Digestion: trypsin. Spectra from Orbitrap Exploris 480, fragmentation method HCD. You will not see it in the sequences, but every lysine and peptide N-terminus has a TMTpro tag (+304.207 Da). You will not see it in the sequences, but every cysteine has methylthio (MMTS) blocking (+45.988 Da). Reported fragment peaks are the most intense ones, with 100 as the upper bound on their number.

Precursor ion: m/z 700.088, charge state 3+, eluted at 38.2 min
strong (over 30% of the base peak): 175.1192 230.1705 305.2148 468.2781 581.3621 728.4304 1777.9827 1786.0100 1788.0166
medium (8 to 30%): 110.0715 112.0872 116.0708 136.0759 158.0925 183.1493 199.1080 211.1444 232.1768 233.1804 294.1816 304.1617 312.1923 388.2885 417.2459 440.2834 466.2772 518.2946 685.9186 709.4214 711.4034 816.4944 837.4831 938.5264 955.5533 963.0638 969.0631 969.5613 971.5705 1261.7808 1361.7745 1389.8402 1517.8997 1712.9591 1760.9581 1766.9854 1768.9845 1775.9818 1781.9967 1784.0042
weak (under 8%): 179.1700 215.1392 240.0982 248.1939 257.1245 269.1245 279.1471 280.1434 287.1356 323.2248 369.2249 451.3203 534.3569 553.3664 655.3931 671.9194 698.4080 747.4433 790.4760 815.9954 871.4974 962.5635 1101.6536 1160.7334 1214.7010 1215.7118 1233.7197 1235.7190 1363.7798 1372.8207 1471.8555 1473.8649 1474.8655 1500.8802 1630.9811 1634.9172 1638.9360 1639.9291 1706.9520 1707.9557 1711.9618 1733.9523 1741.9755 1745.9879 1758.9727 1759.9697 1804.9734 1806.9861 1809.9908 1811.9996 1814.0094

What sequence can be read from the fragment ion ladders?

The precursor has m/z 700.088 and charge 3+, which gives a neutral mass of 2097.242 Da.

y ions in order from the C-terminus, measured from water plus a proton (19.018):
y1 175.1192: +156.1014 = R
y2 304.1617: +129.0425 = E
y3 417.2459: +113.0842 = L/I
y4 518.2946: +101.0487 = T
y6 728.4304: +210.1358 = a gap that may be L/I + P (this step gives no order)
y7 1160.7334: +432.3030 = K(+304.21)
y8 1261.7808: +101.0474 = T
y9 1389.8402: +128.0594 = Q
y10 1517.8997: +128.0595 = Q
y11 1630.9811: +113.0814 = L/I
From the last y ion up to MH+: 467.27 = Y with the terminal +304.21

b series, N-terminal residue first, counted from a proton (1.007):
b1 468.2781: +467.2708 = Y with the terminal +304.21
b2 581.3621: +113.0840 = L/I
b3 709.4214: +128.0593 = Q
b4 837.4831: +128.0617 = Q
b5 938.5264: +101.0433 = T

These singly charged ions give only part of the sequence: YLQQTK[210.1358 Da]TLER. L is written for L/I.

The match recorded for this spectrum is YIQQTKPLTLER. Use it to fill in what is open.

The gap of 210.1358 is PL, calculated 210.137.
Whole peptide: calculated 2097.244 Da, measured 2097.242.

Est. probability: 0.99
Marked peaks:
R-17 immonium 112.0872
Y immonium 136.0759
y1-17 158.0925
y1 175.1192
y2-17 287.1356
internal PLT-18 294.1816
y2 304.1617
intact tag 305.2148
internal PLT 312.1923
y3 417.2459
a1 440.2834
b1 468.2781
y4 518.2946
a2 553.3664
b2 581.3621
b6(2+) 685.9186
b3 709.4214
y6-17 711.4034
y6 728.4304
internal QQTK 790.4760
y11(2+) 815.9954
y11(2+) iso1 816.4944
b4 837.4831
b5 938.5264
y7 1160.7334
y8 1261.7808
y9-17 1372.8207
y9 1389.8402
y10-17 1500.8802
y10 1517.8997
y11 1630.9811